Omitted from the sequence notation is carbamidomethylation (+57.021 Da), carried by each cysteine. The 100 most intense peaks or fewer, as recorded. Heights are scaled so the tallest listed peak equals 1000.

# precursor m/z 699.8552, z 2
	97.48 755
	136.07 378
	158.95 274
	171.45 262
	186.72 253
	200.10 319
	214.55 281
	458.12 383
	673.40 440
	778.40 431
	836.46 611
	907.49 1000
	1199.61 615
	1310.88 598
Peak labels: y6 = 673.40 | y7 +Y = 836.46 | y8 +A = 907.49 | b2 +QA = 200.10 | imm Y = 136.07
Top hit: QAYEAYSALLNR (prob. 0.90)
Modifications: none; Formula: C62H95N17O20; Precursor error: +1.4 ppm; Cleavages seen: 4 of 11; Source protein: Trichocyst matrix protein (GSPATT00000597001, A0CJB9); Precursor neutral mass: 1397.696 Da

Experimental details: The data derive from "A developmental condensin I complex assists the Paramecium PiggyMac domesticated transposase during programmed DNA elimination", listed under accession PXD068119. Sample source (organism): Paramecium tetraurelia. Proteins were digested with trypsin. Instrument for these spectra: timsTOF Pro 2.